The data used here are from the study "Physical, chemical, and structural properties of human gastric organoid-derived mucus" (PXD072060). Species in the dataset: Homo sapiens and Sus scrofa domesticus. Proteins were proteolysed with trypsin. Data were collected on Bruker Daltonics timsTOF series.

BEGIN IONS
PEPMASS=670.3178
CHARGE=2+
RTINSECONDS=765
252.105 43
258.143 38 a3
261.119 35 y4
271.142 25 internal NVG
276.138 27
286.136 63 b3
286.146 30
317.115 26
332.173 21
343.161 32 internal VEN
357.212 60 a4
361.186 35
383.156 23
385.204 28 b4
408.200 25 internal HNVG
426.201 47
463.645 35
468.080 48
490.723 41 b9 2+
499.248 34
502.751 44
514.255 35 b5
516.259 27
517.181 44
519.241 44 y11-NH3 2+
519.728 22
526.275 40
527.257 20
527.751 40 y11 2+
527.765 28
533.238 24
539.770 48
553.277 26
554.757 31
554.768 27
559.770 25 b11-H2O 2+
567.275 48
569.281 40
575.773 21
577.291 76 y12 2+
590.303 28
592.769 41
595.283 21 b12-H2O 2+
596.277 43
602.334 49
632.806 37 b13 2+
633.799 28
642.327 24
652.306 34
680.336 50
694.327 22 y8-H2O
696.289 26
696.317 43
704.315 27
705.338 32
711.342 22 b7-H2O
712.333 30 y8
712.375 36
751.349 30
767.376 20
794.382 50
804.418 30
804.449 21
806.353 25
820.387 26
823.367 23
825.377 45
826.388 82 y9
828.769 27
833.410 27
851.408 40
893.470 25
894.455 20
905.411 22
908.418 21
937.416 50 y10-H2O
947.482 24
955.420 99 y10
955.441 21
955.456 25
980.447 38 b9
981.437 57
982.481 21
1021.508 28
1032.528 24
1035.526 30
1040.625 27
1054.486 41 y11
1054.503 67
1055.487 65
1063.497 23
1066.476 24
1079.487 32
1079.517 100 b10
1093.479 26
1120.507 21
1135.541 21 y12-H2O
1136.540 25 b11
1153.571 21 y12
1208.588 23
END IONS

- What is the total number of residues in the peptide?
  14 amino acid residues.

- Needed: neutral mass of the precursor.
  By the relation M = (m/z − 1.00728) × 2, M is 1338.621 Da.

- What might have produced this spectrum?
  - GEVVENTHNVGAGG (confidence 99%)

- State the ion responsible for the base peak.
  Ion: b10. m/z: 1079.517. Corresponds to the first 10 residues (GEVVENTHNV), charge 1+.

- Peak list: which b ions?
  b3, b4, b5, b9, b10, b11 and b13.

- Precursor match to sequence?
  The theoretical m/z is 670.3155, which gives an error of +3.5 ppm.

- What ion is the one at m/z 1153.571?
  The m/z 1153.571 peak is y12, meaning the last 12 residues (VVENTHNVGAGG), charge 1+.